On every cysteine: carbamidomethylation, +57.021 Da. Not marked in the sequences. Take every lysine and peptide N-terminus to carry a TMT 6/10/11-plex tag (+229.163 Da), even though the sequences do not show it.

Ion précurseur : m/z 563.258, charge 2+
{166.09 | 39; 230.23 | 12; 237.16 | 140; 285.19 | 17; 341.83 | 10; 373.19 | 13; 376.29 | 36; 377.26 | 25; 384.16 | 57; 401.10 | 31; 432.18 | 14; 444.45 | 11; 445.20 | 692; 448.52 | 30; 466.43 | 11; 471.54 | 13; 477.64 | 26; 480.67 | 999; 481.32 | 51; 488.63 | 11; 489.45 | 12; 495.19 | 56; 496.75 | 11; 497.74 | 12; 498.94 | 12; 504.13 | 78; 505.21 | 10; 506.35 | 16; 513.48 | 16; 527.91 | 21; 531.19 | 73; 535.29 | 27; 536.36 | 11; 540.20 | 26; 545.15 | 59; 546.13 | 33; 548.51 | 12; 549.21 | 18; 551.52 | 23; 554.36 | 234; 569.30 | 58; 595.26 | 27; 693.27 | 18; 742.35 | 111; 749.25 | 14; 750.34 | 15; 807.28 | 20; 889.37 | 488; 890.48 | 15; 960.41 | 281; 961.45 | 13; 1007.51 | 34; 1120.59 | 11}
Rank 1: SDYFM[+15.9949]AF
Estimated confidence: very high
Calculated mass: 1124.5051 Da | Intensity explained: 36% | Bonds covered: 4 of 6 | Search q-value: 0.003 | Order not fixed by the main ion series: S1-Y3
Assignments: 166.09 (y1 +F) | 237.16 (y2 +A) | 384.16 (y3 +M[+15.9949]) | 531.19 (y4 +F) | 595.26 (b3 +SDY) | 742.35 (b4 +F) | 889.37 (b5 +M[+15.9949]) | 960.41 (b6 +A) | 554.36 (prec-H2O(2+)) | 890.48 (b5 isotope) | 961.45 (b6 isotope)

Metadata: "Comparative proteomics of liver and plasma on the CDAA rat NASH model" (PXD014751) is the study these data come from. The origin of the sample is Rattus norvegicus. Sample conditions: strain: Han Wistar (RjHan:WI); time: 12 weeks on diet; diet: CDAA and CSAA animals mixed in one TMT plex. Digestion protease: trypsin. MS instrument: Orbitrap Fusion Lumos | fragmentation: CID. The fragment scans are low resolution (about ±0.5 m/z).